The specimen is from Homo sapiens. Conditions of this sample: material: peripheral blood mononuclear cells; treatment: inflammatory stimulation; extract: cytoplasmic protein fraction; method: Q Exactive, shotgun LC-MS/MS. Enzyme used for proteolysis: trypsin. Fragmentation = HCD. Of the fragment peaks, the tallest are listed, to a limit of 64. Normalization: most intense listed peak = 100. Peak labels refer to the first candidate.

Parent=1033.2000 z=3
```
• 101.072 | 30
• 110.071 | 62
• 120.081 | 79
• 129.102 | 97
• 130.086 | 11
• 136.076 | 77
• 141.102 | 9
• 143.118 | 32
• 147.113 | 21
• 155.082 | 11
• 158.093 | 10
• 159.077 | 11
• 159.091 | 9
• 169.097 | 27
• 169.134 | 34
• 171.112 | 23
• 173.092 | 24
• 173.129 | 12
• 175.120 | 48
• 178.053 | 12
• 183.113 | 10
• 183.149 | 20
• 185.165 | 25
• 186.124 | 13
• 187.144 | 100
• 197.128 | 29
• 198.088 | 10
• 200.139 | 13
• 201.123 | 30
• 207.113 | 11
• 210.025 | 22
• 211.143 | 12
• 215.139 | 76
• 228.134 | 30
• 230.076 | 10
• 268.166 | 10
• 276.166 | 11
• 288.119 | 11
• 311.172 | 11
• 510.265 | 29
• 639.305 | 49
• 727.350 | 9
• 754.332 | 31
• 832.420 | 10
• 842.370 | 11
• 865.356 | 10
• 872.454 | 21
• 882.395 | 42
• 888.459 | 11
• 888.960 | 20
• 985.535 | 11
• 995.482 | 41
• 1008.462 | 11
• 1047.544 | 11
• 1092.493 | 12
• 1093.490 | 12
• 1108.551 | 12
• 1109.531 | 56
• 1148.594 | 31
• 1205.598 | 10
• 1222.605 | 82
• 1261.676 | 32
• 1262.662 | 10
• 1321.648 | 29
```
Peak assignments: y(1) +R 175.120, y(2) +T 276.166, y(4) +SF 510.265, y(5) +E 639.305, y(6) +D 754.332, y(7) +Q 882.395, y(8) +L 995.482, y(9) +N 1109.531, y(10) +L 1222.605, b(2) +TI 215.139, b(8) 872.454, b(9) +I 985.535, b(10) +Y 1148.594, b(11) +L 1261.676, b(15)^2+ 832.420, b(16)^2+ +L 888.960, y(1)-NH3 158.093, y(7)-NH3 865.356, y(9)-NH3 1092.493, y(10)-NH3 1205.598, b(2)-H2O 197.128, b(3)-H2O 268.166, a(2) 187.144, int(AT-H2O) 155.082, int(AT) 173.092, int(LN-CO) 200.139, int(LN) 228.134, int(TAD) 288.119, immonium Q 101.072, immonium F 120.081, immonium Y 136.076, y(9)-NH3 iso1 1093.490
Top candidate: TIATSQNRIYLTADN(+0.98)LVLNLQDESFTR, very strong, 98%
Share of listed intensity explained: 62% | Protein match: Prohibitin-2 (PHB2, Q99623) | Protein positions: 263-289